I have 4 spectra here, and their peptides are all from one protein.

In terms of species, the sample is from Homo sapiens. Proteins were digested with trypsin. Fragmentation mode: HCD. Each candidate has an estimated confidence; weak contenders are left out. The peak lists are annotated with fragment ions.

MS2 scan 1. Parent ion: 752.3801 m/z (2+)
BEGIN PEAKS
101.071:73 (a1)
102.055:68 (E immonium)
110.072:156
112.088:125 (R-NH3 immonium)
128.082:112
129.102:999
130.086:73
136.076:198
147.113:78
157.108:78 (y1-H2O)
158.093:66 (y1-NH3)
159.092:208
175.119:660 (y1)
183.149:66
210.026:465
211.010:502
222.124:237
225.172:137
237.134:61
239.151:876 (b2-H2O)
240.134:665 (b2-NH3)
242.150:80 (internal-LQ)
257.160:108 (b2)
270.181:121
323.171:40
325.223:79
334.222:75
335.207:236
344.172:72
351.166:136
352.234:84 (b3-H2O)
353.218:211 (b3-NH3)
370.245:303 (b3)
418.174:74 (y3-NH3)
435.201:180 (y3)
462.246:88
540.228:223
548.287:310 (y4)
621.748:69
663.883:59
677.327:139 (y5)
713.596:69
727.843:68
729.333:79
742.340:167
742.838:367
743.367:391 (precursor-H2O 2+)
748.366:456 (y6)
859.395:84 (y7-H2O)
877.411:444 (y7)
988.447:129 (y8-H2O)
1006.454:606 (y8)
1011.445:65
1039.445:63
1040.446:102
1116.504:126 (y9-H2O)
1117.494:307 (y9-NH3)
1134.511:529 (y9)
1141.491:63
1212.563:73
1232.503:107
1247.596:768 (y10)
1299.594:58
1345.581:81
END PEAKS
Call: QKLQEEAEIMER (near certain)

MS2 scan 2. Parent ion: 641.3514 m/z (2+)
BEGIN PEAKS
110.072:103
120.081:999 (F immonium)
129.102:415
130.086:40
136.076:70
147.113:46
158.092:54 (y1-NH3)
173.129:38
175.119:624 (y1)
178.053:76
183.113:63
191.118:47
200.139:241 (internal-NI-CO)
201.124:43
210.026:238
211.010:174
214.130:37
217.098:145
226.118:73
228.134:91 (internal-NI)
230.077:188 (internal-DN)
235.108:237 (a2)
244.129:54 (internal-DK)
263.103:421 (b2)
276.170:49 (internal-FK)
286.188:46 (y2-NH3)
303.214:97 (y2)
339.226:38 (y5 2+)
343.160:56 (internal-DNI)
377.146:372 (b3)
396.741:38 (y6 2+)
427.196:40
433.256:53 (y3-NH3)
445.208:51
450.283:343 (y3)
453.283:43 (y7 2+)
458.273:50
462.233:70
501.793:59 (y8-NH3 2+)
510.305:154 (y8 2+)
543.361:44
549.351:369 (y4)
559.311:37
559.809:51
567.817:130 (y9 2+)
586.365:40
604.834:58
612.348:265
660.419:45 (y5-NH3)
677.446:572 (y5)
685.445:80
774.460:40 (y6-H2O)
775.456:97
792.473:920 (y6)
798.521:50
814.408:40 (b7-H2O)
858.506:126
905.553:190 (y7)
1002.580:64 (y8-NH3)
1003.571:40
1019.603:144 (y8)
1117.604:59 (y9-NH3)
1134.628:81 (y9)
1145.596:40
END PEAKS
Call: FDNIDKVFKR (near certain)

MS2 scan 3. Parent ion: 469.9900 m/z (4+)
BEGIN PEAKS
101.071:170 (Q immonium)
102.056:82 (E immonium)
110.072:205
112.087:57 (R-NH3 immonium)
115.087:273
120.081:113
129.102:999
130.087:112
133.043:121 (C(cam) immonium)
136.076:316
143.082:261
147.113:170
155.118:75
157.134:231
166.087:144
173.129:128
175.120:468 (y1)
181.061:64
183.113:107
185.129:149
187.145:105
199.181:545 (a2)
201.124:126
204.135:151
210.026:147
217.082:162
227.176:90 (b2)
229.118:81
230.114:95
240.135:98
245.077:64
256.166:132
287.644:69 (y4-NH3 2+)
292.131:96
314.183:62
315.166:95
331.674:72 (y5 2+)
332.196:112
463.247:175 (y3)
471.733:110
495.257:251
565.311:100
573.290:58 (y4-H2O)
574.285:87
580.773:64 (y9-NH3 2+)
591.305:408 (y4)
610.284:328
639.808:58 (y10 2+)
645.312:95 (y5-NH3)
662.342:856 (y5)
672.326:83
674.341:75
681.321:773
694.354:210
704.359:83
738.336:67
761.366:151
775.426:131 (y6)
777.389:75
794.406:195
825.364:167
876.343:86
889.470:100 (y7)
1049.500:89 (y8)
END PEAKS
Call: LLDEKTQC[Carbamidomethyl]NIAQC[Carbamidomethyl]KR (near certain)

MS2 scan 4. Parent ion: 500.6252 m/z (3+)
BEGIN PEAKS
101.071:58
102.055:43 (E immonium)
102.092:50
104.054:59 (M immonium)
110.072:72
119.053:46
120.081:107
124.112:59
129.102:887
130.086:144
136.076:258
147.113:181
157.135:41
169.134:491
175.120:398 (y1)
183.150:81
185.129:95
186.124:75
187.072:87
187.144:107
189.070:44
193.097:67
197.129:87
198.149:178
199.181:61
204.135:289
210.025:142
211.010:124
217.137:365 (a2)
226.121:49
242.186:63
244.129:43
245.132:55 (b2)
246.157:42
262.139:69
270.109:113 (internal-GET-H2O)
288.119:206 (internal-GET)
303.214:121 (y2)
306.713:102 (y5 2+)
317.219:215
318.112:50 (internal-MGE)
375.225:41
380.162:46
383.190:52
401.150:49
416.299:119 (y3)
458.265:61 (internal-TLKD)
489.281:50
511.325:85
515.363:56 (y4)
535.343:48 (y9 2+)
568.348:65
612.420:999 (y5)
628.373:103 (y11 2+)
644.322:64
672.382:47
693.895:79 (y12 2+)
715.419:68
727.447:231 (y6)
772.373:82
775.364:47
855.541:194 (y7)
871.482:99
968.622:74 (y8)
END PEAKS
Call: IMGETLKDPVIKR (near certain)

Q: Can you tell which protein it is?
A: Dynein axonemal heavy chain 10 (DNAH10, Q8IVF4).